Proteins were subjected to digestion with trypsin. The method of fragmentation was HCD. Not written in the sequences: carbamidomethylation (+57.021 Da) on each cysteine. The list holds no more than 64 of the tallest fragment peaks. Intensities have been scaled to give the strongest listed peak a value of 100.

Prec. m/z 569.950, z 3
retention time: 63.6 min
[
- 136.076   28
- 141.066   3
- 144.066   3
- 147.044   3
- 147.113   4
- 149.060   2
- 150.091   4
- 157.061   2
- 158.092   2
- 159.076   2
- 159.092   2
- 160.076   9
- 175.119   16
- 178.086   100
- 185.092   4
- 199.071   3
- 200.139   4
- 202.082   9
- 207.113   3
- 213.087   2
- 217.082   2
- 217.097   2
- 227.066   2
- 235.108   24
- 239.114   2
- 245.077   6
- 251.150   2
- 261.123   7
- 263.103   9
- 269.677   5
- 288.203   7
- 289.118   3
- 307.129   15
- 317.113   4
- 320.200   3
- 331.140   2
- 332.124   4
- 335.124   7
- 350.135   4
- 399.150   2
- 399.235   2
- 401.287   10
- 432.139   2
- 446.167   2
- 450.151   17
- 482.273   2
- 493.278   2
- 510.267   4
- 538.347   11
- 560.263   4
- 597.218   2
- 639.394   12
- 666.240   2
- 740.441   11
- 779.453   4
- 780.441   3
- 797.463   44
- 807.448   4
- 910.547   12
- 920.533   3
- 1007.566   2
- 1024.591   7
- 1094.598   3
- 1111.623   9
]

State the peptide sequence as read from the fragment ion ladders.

The neutral mass of the precursor (m/z 569.950, 3+) is 1706.828 Da.

In the y series, reading runs from the C-terminus and begins at water plus a proton (19.018):
y1 175.119: +156.101 = R
y2 288.203: +113.084 = L/I
y3 401.287: +113.084 = L/I
y4 538.347: +137.060 = H
y5 639.394: +101.047 = T
y6 740.441: +101.047 = T
y7 797.463: +57.022 = G
y8 910.547: +113.084 = L/I
y9 1024.591: +114.044 = N
y10 1111.623: +87.032 = S
The gap from the last y ion to the whole peptide (MH+) is 596.21, which corresponds to an unread stretch

b ladder, starting at 1.007 for a proton, read from the N-terminus:
b(n) 335.124: +334.117 = an unread stretch
b(n) 450.151: +115.027 = D
b(n) 597.218: +147.067 = F

What the steps support is {334.117}DFSNLGTTHLLR; they leave the rest open. Read L as L or I.

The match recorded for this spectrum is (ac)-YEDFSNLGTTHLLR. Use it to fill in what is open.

(ac)-YE accounts for the 334.117 gap (calc. 334.116).
Calculated mass 1706.826 Da; observed 1706.828 Da.

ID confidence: 99%
Fragment ions: immonium Y at 136.076, int. GT-H2O at 141.066, y1-NH3+ at 158.092, int. GT at 159.076, y1+ at 175.119, a1+ at 178.086, int. SN at 202.082, int. FS-CO at 207.113, int. ED-CO at 217.082, int. FS-H2O at 217.097, int. ED-H2O at 227.066, int. FS at 235.108, int. TH at 239.114, int. ED at 245.077, int. HL at 251.150, int. DF at 263.103, y4++ at 269.677, y2+ at 288.203, a2+ at 307.129, b2-H2O+ at 317.113, y5++ at 320.200, int. DFS-H2O at 332.124, b2+ at 335.124, int. DFS at 350.135, y7++ at 399.235, y3+ at 401.287, b3-H2O+ at 432.139, b3+ at 450.151, y4+ at 538.347, b4+ at 597.218, y5+ at 639.394, b5-H2O+ at 666.240, y6+ at 740.441, y7-H2O+ at 779.453, y7-NH3+ at 780.441, y7+ at 797.463, y8+ at 910.547, y9-NH3+ at 1007.566, y9+ at 1024.591, y10-NH3+ at 1094.598, y10+ at 1111.623